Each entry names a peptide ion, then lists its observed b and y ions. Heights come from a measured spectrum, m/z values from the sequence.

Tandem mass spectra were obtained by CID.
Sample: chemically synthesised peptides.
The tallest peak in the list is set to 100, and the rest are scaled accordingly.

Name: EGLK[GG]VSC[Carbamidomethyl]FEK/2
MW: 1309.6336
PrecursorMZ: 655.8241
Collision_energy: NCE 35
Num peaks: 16
276.155 4 y2
423.224 8 y3
506.250 25 y7++
518.250 4 b8++
542.293 12 b4
562.792 19 y8++
583.254 17 y4
591.303 11 y9++
641.362 13 b5
670.286 100 y5
728.394 2 b6
769.355 73 y6
888.424 2 b7
1011.493 9 y7
1035.493 3 b8
1164.535 5 b9

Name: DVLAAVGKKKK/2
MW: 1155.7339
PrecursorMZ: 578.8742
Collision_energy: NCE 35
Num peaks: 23
215.103 15 b2
275.208 10 y2
328.187 20 b3
377.727 5 b8++
379.766 2 y7++
399.224 25 b4
403.303 10 y3
415.285 12 y8++
470.261 25 b5
471.827 45 y9++
505.821 100 b10++
521.361 58 y10++
531.398 10 y4
569.329 62 b6
588.419 25 y5
626.351 8 b7
687.488 25 y6
754.446 5 b8
758.525 32 y7
829.562 32 y8
882.541 27 b9
942.646 12 y9
1010.636 40 b10

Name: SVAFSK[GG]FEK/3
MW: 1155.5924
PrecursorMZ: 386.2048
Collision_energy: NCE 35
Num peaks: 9
147.113 1 y1
187.108 11 b2
258.145 2 b3
367.695 4 b6++
376.701 3 y5++
423.224 2 y3
450.235 6 y6++
485.753 100 y7++
752.394 4 y5